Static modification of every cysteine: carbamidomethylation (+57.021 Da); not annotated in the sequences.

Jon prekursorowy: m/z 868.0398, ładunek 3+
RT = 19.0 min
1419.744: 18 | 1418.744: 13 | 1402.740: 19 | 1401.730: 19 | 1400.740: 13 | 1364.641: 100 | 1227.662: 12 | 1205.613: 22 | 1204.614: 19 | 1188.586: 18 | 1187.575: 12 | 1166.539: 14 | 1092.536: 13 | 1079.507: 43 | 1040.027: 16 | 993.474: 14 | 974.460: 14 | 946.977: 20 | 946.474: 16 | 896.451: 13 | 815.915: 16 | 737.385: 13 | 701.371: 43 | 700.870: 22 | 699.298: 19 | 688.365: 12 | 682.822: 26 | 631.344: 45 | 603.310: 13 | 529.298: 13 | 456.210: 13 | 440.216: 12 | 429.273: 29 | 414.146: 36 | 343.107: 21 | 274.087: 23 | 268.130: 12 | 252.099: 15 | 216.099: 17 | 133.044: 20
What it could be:
#1 ACCARLCCSVPTSPATTICSSDK (low)
Observed mass: 2601.098 Da
What each peak is: y8++ 456.210 | y10 1079.507 | y11 1166.539 | y13 1364.641 | y13++ 682.822 | C(cam) immonium 133.044

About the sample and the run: Proteolysis: trypsin. Instrument and fragmentation method: Orbitrap Fusion Lumos, HCD.